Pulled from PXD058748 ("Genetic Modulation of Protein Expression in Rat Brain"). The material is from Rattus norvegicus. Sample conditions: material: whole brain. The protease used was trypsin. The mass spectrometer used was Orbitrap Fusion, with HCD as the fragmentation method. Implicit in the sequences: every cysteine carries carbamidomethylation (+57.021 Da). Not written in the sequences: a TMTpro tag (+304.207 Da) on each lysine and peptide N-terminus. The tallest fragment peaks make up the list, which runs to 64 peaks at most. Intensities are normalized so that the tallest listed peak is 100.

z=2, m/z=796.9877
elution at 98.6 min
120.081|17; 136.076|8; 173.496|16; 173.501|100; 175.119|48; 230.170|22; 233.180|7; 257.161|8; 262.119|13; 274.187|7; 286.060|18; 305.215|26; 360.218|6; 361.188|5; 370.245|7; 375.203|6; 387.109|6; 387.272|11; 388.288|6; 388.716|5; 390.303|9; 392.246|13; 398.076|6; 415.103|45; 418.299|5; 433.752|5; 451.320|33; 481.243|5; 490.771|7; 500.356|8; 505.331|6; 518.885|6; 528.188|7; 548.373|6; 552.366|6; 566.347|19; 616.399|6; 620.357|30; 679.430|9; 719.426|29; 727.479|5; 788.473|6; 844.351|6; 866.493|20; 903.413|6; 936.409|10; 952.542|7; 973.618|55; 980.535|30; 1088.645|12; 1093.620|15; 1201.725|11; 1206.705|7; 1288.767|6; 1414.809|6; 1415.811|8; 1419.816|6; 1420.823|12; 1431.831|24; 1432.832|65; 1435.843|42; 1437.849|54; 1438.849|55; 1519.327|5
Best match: SLDVFNIILVR (almost certain, 99%)
Calculated mass: 1591.9622 Da
Error: -0.9 ppm
Matched intensity: 36%
Bonds covered: 10 of 10
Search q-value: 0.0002
From protein: Vacuolar protein sorting 13 homolog C (Vps13c, A0A8I5ZMR7)
Protein positions: 412-422
Species: Rattus norvegicus
Precursor neutral mass: 1591.961 Da
Residues the ladder does not order: none
Labelled peaks:
120.081|17 (imm. F); 136.076|8 (?); 173.496|16 (?); 173.501|100 (?); 175.119|48 (y(1)); 230.170|22 (?); 233.180|7 (?); 257.161|8 (y(2)-NH3); 262.119|13 (?); 274.187|7 (y(2)); 286.060|18 (?); 305.215|26 (whole tag); 360.218|6 (?); 361.188|5 (VFN internal); 370.245|7 (y(3)-NH3); 375.203|6 (FNI internal); 387.109|6 (?); 387.272|11 (y(3)); 388.288|6 (?); 388.716|5 (?); 390.303|9 (?); 392.246|13 (b(1)); 398.076|6 (?); 415.103|45 (?); 418.299|5 (?); 433.752|5 (?); 451.320|33 (?); 481.243|5 (?); 490.771|7 (?); 500.356|8 (y(4)); 505.331|6 (b(2)); 518.885|6 (?); 528.188|7 (?); 548.373|6 (?); 552.366|6 (?); 566.347|19 (?); 616.399|6 (?); 620.357|30 (b(3)); 679.430|9 (?); 719.426|29 (b(4)); 727.479|5 (y(6)); 788.473|6 (parent-NH3++); 844.351|6 (?); 866.493|20 (b(5)); 903.413|6 (?); 936.409|10 (?); 952.542|7 (a(6)); 973.618|55 (y(8)); 980.535|30 (b(6)); 1088.645|12 (y(9)); 1093.620|15 (b(7)); 1201.725|11 (y(10)); 1206.705|7 (b(8)); 1288.767|6 (?); 1414.809|6 (?); 1415.811|8 (?); 1419.816|6 (?); 1420.823|12 (?); 1431.831|24 (?); 1432.832|65 (?); 1435.843|42 (?); 1437.849|54 (?); 1438.849|55 (?); 1519.327|5 (?)